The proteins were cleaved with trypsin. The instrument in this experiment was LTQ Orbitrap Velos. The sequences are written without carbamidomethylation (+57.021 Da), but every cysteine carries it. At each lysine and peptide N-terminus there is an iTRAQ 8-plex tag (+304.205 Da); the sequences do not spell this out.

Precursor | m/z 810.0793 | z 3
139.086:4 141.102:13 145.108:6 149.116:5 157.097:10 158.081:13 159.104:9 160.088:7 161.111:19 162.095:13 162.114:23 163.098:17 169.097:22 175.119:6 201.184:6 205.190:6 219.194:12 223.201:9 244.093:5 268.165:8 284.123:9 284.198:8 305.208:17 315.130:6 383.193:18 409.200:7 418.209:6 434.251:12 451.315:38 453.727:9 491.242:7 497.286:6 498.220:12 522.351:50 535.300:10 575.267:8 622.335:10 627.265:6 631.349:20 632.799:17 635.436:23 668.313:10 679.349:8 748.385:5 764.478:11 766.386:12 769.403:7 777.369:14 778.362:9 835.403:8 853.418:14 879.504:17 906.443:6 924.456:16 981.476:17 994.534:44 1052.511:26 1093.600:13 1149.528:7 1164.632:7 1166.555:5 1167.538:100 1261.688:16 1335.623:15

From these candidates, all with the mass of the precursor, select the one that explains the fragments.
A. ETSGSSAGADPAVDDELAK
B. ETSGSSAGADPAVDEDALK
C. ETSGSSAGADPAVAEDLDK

A, i.e. ETSGSSAGADPAVDDELAK.

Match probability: 99%
Explained peaks: 451.315 -> y1, 522.351 -> y2, 635.436 -> y3, 764.478 -> y4, 879.504 -> y5, 994.534 -> y6, 1093.600 -> y7, 1164.632 -> y8, 1261.688 -> y9, 631.349 -> y9²⁺, 434.251 -> b1, 535.300 -> b2, 622.335 -> b3, 679.349 -> b4, 766.386 -> b5, 853.418 -> b6, 924.456 -> b7, 981.476 -> b8, 1052.511 -> b9, 1167.538 -> b10, 1335.623 -> b12, 835.403 -> b6-H2O, 906.443 -> b7-H2O, 1149.528 -> b10-H2O, 141.102 -> int. PA-CO, 169.097 -> int. PA, 244.093 -> int. GAD, 268.165 -> int. PAV, 284.123 -> int. ADP, 315.130 -> int. AGAD, 383.193 -> int. DPAV, 498.220 -> int. PAVDD